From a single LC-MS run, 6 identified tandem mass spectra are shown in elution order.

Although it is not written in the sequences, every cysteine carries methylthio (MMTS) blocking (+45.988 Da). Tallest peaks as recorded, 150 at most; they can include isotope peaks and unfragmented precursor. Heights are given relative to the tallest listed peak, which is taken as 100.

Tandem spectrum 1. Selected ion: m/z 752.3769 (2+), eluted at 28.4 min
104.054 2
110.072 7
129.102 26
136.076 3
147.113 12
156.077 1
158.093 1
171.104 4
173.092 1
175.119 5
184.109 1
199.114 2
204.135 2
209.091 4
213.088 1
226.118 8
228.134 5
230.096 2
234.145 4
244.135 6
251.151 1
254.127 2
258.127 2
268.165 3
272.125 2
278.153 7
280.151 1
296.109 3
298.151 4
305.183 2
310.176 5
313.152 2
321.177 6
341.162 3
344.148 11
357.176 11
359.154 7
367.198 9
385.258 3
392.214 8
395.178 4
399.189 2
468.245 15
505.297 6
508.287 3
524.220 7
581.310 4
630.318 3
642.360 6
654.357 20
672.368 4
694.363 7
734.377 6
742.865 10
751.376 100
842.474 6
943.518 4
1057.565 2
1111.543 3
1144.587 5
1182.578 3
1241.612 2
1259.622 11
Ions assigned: y1+ +K = 147.113; y2+ +S = 234.145; y3+ +S = 321.177; y4+ +A = 392.214; y5+ +L = 505.297; y6+ +H = 642.360; y8+ +SL = 842.474; y9+ +T = 943.518; y10+ +N = 1057.565; y11+ +S = 1144.587; y12+ +D = 1259.622; y12++ = 630.318; y13++ +K = 694.363; b3+ +DKD = 359.154; b10+ = 1111.543; b11+ +A = 1182.578; y1-H2O+ = 129.102; y12-H2O+ = 1241.612; b2-H2O+ = 226.118; prec-H2O++ = 742.865; imm. H = 110.072
Top candidate: DKDSNTSLHLASSK picked at isotope +1 - 99%
Formula: C61H103N19O25
Explained intensity: 35%

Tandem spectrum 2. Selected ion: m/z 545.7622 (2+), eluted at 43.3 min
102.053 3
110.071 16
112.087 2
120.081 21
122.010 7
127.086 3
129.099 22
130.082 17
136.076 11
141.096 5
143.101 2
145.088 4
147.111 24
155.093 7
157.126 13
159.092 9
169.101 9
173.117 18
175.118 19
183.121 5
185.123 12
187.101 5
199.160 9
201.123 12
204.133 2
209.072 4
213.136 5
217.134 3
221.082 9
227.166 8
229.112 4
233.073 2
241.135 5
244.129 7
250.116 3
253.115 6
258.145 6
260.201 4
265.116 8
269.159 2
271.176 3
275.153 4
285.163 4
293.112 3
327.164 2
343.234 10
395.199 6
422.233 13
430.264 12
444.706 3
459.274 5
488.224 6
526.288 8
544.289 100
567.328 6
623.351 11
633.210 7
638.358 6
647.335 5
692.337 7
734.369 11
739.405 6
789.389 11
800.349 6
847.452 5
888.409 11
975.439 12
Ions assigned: y1+ +K = 147.111; y3+ +PV = 343.234; y4+ +S = 430.264; y5+ +H = 567.328; y6+ +A = 638.358; y7+ +T = 739.405; y8+ +C = 888.409; y8++ = 444.706; y9+ +S = 975.439; y9++ = 488.224; b2+ +LS = 201.123; imm. H = 110.071
Top candidate: LSCTAHSPVK picked at isotope +2 - 90%
Formula: C45H77N13O14S2
Explained intensity: 20%

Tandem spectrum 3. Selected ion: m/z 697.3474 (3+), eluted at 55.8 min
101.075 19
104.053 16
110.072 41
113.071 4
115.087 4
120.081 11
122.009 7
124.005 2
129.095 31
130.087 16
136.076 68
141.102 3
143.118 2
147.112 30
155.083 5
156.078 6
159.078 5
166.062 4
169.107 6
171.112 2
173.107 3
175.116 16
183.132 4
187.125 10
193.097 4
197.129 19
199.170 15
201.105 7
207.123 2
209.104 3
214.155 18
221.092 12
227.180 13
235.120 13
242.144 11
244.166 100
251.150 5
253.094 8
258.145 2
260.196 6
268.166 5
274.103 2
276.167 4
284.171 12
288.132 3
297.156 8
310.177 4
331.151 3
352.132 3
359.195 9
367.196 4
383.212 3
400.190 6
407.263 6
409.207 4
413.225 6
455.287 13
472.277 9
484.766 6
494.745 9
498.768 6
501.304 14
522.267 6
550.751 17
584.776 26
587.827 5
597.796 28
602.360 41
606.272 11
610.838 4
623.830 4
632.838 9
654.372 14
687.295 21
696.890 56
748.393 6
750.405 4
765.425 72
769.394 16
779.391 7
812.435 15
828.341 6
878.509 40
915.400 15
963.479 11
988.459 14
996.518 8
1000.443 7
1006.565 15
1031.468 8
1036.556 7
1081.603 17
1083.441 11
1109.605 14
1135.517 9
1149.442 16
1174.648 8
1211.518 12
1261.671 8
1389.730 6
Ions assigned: y1+ +K = 147.112; y2+ +P = 244.166; y4+ +TR = 501.304; y5+ +T = 602.360; y6+ +Y = 765.425; y6++ = 383.212; y7+ +L = 878.509; y8+ +Q = 1006.565; y10+ +PA = 1174.648; y10++ = 587.827; y11+ +S = 1261.671; y12+ +Q = 1389.730; y14++ +PH = 812.435; y17++ +GMN = 963.479; b2+ +YG = 221.092; b3+ +M = 352.132; b7+ = 828.341; b11+ = 1211.518; b11++ = 606.272; y1-NH3+ = 130.087; y6-NH3+ = 748.393; a2+ = 193.097; PH-CO internal = 207.123; PH internal = 235.120; PAQ internal = 297.156; YTTR internal = 522.267; imm. M = 104.053; imm. H = 110.072; imm. Y = 136.076
Top candidate: YGMNPHQSPAQLYTTRPK picked at isotope +1 - 99%
Formula: C92H141N27O27S
Explained intensity: 46%

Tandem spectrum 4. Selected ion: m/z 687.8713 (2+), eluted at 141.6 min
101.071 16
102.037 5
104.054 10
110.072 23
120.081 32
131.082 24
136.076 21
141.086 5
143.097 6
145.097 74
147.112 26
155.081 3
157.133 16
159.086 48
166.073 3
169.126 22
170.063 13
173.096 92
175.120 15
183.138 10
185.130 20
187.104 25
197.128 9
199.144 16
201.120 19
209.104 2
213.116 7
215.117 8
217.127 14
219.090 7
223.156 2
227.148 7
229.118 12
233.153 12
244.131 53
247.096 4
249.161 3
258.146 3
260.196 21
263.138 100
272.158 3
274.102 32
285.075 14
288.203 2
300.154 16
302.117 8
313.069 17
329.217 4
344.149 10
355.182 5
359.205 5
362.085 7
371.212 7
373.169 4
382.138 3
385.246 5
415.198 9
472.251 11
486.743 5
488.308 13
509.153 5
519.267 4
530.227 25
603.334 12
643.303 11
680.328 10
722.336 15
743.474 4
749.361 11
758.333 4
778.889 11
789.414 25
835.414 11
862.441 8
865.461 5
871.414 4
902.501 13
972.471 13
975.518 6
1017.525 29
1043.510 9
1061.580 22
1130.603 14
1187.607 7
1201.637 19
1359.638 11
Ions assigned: y1+ +K = 147.112; y2+ +I = 260.196; y4+ +LD = 488.308; y5+ +D = 603.334; y6+ +W = 789.414; y7+ +I = 902.501; y8+ +D = 1017.525; y9+ +L = 1130.603; y10+ +A = 1201.637; b3+ +TAA = 244.131; b2-H2O+ = 155.081; a2+ = 145.097; ALD internal = 300.154; DIW internal = 415.198; DIWD internal = 530.227
Top candidate: TAALDIWDLDIK picked at isotope +1 - 99%
Formula: C63H100N14O20
Explained intensity: 27%

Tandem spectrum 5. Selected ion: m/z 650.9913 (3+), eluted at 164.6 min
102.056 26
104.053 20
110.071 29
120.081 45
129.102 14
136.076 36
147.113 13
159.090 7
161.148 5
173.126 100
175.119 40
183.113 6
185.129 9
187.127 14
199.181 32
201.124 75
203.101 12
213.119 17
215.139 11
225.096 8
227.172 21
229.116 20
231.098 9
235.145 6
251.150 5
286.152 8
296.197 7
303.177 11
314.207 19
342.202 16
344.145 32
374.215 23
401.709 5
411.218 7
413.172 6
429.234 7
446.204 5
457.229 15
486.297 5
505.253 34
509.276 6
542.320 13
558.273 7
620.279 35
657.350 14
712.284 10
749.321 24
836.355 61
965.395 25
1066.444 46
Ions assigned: y1+ +R = 175.119; y2+ +Q = 303.177; y3+ +A = 374.215; y4+ +M = 505.253; y5+ +D = 620.279; y6+ +E = 749.321; y7+ +S = 836.355; y8+ +E = 965.395; y9+ +T = 1066.444; b2+ +SL = 201.124; b3+ +L = 314.207; b5+ +LD = 542.320; b6+ +D = 657.350; y2-NH3+ = 286.152; b2-H2O+ = 183.113; b3-H2O+ = 296.197; a2+ = 173.126; TE-CO internal = 203.101; LT internal = 215.139; LD internal = 229.116; TE internal = 231.098; LLD internal = 342.202; LDD internal = 344.145; LLDD internal = 457.229; imm. E = 102.056; imm. M = 104.053
Top candidate: SLLLDDLLTESEDMAQR picked at isotope +2 - 99%
Formula: C81H137N21O32S
Explained intensity: 69%

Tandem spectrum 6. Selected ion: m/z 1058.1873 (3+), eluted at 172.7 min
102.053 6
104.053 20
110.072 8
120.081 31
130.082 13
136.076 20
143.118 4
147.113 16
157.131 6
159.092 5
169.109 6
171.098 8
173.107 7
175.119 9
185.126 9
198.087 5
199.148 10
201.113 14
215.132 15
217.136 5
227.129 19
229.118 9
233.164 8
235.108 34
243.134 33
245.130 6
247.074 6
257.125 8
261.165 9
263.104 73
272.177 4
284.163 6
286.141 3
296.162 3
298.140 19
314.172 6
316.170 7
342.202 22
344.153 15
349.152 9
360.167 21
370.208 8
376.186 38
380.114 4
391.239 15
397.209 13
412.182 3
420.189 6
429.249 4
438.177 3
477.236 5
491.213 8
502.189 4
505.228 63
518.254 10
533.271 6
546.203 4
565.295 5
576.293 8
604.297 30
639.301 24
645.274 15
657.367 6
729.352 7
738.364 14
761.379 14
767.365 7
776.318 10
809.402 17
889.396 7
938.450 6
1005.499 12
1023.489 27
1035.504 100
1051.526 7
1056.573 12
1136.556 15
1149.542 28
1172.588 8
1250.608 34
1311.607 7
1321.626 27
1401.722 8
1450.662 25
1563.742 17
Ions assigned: y1+ +K = 147.113; y3+ +ML = 391.239; y5+ +CV = 639.301; y6+ +V = 738.364; y7+ +A = 809.402; y8+ +E = 938.450; y9+ +P = 1035.504; y9++ = 518.254; y10+ +N = 1149.542; y11+ +T = 1250.608; y12+ +A = 1321.626; y13+ +E = 1450.662; y14+ +L = 1563.742; b2+ +DF = 263.104; b3+ +I = 376.186; b4+ +E = 505.228; b5+ +V = 604.297; b6+ +Y = 767.365; b9+ +GQA = 1023.489; b10+ +L = 1136.556; a2+ = 235.108; a4+ = 477.236; ML-CO internal = 217.136; EV internal = 229.118; IE internal = 243.134; ML internal = 245.130; DM internal = 247.074; GQA internal = 257.125; LEA-H2O internal = 296.162; PEA internal = 298.140; LEA internal = 314.172; IEV internal = 342.202; YGQ internal = 349.152; GQAL internal = 370.208; CVM internal = 380.114; PEAV internal = 397.209; NPEA internal = 412.182; YGQA internal = 420.189; PEAVC internal = 546.203; PEAVCV internal = 645.274; imm. M = 104.053; imm. F = 120.081; imm. Y = 136.076
Top candidate: DFIEVYGQALIDMLLEATNPEAVCVMLK picked at isotope +1 - 99%
Formula: C141H227N31O43S4
Explained intensity: 71%

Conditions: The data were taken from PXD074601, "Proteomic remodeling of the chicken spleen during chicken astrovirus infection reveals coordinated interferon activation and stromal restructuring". Species of origin: Gallus gallus. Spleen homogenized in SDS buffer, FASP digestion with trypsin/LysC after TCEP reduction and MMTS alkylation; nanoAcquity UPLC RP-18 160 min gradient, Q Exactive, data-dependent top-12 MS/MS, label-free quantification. The sample: strain: specific-pathogen-free White Leghorn; material: spleen; time: 4 days post-infection. Proteolysis: trypsin. The spectra were recorded on Q Exactive.